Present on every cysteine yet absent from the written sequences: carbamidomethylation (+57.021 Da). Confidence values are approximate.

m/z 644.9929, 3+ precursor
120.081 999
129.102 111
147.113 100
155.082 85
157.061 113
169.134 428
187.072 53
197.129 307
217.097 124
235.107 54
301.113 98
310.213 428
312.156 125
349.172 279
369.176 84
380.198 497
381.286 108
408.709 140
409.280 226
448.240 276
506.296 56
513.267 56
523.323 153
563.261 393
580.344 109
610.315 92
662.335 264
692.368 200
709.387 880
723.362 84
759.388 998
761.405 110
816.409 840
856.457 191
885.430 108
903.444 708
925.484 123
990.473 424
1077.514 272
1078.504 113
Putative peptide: PVLVNGEFSSSGPVN[+0.9840]VSDK
Certainty: 99%
Alternatives: none
PTMs: deamidation on N15 | Chemical formula: C84H133N21O31 | Intensity explained: 93% | Protein's organism: Homo sapiens | Neutral mass: 1931.957 Da | Order taken from the database: P1-V2, S17-D18
Fragment annotation:
m/z 120.08: Imm-F
m/z 129.10: y1-H2O
m/z 147.11: y1
m/z 155.08: internal GP
m/z 169.13: a2
m/z 187.07: internal GE
m/z 197.13: b2
m/z 217.10: internal FS-H2O
m/z 235.11: internal FS
m/z 301.11: internal NGE
m/z 310.21: b3
m/z 312.16: internal PVN[+0.9840]
m/z 349.17: y3
m/z 369.18: internal GPVN[+0.9840]
m/z 380.20: y7²⁺
m/z 381.29: a4
m/z 408.71: y8²⁺
m/z 409.28: b4
m/z 448.24: y4
m/z 506.30: b5-NH3
m/z 523.32: b5
m/z 563.26: y5
m/z 580.34: b6
m/z 662.34: y6
m/z 709.39: b7
m/z 759.39: y7
m/z 816.41: y8
m/z 856.46: b8
m/z 885.43: y9-H2O
m/z 903.44: y9
m/z 925.48: b9-H2O
m/z 990.47: y10
m/z 1077.51: y11

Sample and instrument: Sample organism: Homo sapiens. Fragmentation was carried out by HCD.